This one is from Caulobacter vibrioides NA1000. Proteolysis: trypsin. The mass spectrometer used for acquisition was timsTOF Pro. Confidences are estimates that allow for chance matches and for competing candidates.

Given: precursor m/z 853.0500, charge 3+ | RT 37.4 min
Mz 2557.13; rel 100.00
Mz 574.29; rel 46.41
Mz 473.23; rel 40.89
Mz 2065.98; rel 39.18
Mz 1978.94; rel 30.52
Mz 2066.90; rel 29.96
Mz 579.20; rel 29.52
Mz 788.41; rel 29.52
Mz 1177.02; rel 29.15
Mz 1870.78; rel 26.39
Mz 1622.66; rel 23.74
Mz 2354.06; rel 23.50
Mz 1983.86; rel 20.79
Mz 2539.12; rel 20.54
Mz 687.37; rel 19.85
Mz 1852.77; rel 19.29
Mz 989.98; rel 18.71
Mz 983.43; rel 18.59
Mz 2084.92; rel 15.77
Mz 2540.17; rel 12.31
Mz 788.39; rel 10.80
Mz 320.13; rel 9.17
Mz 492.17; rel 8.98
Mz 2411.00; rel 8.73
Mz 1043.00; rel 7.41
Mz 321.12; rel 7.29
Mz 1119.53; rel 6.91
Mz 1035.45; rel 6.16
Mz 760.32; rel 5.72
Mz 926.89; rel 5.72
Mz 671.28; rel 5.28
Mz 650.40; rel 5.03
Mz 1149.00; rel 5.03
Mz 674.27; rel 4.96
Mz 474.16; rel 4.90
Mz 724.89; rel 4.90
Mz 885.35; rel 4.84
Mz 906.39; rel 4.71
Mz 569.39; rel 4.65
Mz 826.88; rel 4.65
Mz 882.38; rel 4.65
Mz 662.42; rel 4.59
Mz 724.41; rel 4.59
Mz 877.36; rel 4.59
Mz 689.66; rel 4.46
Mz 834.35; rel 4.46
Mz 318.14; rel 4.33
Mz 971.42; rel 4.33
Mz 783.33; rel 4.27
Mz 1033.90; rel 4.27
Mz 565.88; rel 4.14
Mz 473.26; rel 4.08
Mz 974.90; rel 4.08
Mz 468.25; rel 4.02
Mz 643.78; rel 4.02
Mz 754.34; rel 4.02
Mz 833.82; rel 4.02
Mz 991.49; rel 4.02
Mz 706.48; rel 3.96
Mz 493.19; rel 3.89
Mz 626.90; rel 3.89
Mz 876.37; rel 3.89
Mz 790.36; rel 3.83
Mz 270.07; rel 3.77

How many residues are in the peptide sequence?
The peptide has 24 residues.

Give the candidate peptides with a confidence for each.
1. GFDGDSPTKPFGGDEDFTITPDNK [99%]

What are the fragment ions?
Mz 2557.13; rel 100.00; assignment precursor
Mz 574.29; rel 46.41; assignment y5
Mz 473.23; rel 40.89; assignment y4
Mz 2065.98; rel 39.18; assignment y19
Mz 1978.94; rel 30.52; assignment y18
Mz 2066.90; rel 29.96; assignment b20-H2O
Mz 579.20; rel 29.52; assignment b6
Mz 788.41; rel 29.52; assignment y7
Mz 1177.02; rel 29.15; assignment y22++
Mz 1870.78; rel 26.39; assignment b18
Mz 1622.66; rel 23.74; assignment b16
Mz 2354.06; rel 23.50; assignment n/a
Mz 1983.86; rel 20.79; assignment b19
Mz 2539.12; rel 20.54; assignment n/a
Mz 687.37; rel 19.85; assignment y6
Mz 1852.77; rel 19.29; assignment b18-H2O
Mz 989.98; rel 18.71; assignment y18++
Mz 983.43; rel 18.59; assignment b19-H2O++
Mz 2084.92; rel 15.77; assignment b20
Mz 2540.17; rel 12.31; assignment n/a
Mz 788.39; rel 10.80; assignment n/a
Mz 320.13; rel 9.17; assignment b3
Mz 492.17; rel 8.98; assignment b5
Mz 2411.00; rel 8.73; assignment b23
Mz 1043.00; rel 7.41; assignment n/a
Mz 321.12; rel 7.29; assignment n/a
Mz 1119.53; rel 6.91; assignment y21++
Mz 1035.45; rel 6.16; assignment n/a
Mz 760.32; rel 5.72; assignment n/a
Mz 926.89; rel 5.72; assignment b18-H2O++
Mz 671.28; rel 5.28; assignment n/a
Mz 650.40; rel 5.03; assignment n/a
Mz 1149.00; rel 5.03; assignment b22++
Mz 674.27; rel 4.96; assignment n/a
Mz 474.16; rel 4.90; assignment b5-H2O
Mz 724.89; rel 4.90; assignment n/a
Mz 885.35; rel 4.84; assignment n/a
Mz 906.39; rel 4.71; assignment n/a
Mz 569.39; rel 4.65; assignment n/a
Mz 826.88; rel 4.65; assignment y15++
Mz 882.38; rel 4.65; assignment n/a
Mz 662.42; rel 4.59; assignment n/a
Mz 724.41; rel 4.59; assignment n/a
Mz 877.36; rel 4.59; assignment n/a
Mz 689.66; rel 4.46; assignment n/a
Mz 834.35; rel 4.46; assignment n/a
Mz 318.14; rel 4.33; assignment n/a
Mz 971.42; rel 4.33; assignment n/a
Mz 783.33; rel 4.27; assignment n/a
Mz 1033.90; rel 4.27; assignment n/a
Mz 565.88; rel 4.14; assignment n/a
Mz 473.26; rel 4.08; assignment n/a
Mz 974.90; rel 4.08; assignment n/a
Mz 468.25; rel 4.02; assignment y8++
Mz 643.78; rel 4.02; assignment n/a
Mz 754.34; rel 4.02; assignment n/a
Mz 833.82; rel 4.02; assignment n/a
Mz 991.49; rel 4.02; assignment n/a
Mz 706.48; rel 3.96; assignment n/a
Mz 493.19; rel 3.89; assignment n/a
Mz 626.90; rel 3.89; assignment n/a
Mz 876.37; rel 3.89; assignment b17-H2O++
Mz 790.36; rel 3.83; assignment n/a
Mz 270.07; rel 3.77; assignment n/a

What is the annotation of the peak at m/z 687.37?
m/z 687.37 = y6; the last 6 residues (ITPDNK), charge 1+.

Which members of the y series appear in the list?
y4, y5, y6, y7, y8, y15, y18, y19, y21 and y22.

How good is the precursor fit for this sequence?
theoretical_mz=853.0504; error=-0.4 ppm.